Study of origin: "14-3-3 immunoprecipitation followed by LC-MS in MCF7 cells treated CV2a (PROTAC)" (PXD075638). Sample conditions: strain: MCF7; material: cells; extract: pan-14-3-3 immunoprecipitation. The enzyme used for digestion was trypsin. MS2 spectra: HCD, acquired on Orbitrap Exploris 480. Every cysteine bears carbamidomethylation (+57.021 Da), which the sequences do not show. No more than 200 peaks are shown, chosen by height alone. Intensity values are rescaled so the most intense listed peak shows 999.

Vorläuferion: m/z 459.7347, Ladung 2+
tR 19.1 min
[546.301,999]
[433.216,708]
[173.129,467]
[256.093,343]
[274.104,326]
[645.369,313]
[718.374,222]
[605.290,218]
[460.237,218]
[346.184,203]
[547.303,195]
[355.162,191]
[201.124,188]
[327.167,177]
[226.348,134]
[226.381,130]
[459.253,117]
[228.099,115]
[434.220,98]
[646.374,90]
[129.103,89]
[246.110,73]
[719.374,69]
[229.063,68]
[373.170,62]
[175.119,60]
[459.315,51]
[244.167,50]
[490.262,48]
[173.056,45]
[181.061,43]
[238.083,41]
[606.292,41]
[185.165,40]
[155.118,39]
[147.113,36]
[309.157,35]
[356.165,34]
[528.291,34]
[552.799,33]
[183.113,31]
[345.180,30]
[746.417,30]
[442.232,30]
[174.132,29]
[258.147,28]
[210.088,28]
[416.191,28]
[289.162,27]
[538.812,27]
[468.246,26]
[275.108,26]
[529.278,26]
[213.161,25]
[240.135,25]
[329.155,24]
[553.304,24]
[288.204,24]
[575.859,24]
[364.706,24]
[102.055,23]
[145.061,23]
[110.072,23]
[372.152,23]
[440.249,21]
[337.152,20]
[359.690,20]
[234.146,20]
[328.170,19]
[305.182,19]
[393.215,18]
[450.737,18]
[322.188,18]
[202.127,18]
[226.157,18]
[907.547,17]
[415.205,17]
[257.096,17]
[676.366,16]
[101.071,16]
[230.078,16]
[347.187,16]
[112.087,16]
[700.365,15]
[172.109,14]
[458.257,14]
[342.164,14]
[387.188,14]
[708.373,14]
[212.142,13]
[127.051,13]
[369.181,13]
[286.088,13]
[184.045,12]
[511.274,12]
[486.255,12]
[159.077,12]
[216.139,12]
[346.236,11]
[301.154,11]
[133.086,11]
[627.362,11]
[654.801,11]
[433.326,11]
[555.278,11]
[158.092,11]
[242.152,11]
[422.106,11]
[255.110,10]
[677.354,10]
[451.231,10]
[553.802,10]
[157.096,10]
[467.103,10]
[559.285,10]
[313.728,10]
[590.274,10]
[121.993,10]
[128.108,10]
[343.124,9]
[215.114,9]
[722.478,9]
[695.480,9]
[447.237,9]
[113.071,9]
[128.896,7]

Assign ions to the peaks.
- y1, 175.119
- y3, 289.162
- y4, 346.184
- y5, 433.216
- y6, 546.301
- y7, 645.369
- y8, 746.417
- b2, 173.056
- b3, 274.104
- b4, 373.170
- b5, 486.255
- y1-NH3, 158.092
- y2-NH3, 215.114
- y4-NH3, 329.155
- y5-H2O, 415.205
- y5-NH3, 416.191
- y6-H2O, 528.291
- y6-NH3, 529.278
- y7-H2O, 627.362
- y8-H2O++, 364.706
- y9-H2O++, 393.215
- b3-H2O, 256.093
- b4-H2O, 355.162
- b5-H2O, 468.246
- b6-H2O, 555.278
- a2, 145.061
- a3, 246.110
- a4, 345.180
- internal GT, 159.077
- internal TV-CO, 173.129
- internal TV-H2O, 183.113
- internal VL-CO, 185.165
- internal TV, 201.124
- internal VL, 213.161
- internal GTV-H2O, 240.135
- internal GTV, 258.147
- imm(R-NH3), 112.087
- internal TV-CO M+1, 174.132
- internal TV M+1, 202.127
- b3-H2O M+1, 257.096
- b3 M+1, 275.108
- y4 M+1, 347.187
- b4-H2O M+1, 356.165
- y5 M+1, 434.220
- y6 M+1, 547.303
- y7 M+1, 646.374

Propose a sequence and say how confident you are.
DGTVLSGGGR
Estimated confidence: 99%

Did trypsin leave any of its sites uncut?
No missed sites.

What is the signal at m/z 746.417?
m/z 746.417 corresponds to y8, i.e. the last 8 residues (TVLSGGGR), charge 1+.